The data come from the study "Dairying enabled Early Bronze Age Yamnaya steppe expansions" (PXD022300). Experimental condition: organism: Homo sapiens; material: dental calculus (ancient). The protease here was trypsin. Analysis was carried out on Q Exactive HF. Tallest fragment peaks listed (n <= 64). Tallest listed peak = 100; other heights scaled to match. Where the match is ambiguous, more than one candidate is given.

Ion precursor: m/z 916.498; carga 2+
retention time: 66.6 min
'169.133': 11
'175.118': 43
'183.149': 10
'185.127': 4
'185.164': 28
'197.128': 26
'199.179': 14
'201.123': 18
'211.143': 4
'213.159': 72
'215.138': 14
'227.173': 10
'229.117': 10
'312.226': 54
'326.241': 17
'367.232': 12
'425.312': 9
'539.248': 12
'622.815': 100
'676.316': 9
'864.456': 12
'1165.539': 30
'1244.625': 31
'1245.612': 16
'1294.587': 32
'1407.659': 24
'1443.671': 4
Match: VLVILEEGN[+0.9840]EFAALSAR
How sure: 0.95
Mods: deamidation on N9 | Monoisotopic mass: 1830.9727 Da | Intensity explained: 64% | Backbone bonds with an ion: 8 of 16 | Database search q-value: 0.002
What each peak is: 175.118 -> y1, 185.127 -> int. AL, 185.164 -> a2, 199.179 -> int. IL-CO, 201.123 -> int. LS, 213.159 -> b2, 227.173 -> int. IL, 312.226 -> b3, 326.241 -> int. LVI, 425.312 -> b4, 864.456 -> y8, 1165.539 -> y11, 1244.625 -> b11, 1294.587 -> y12, 1407.659 -> y13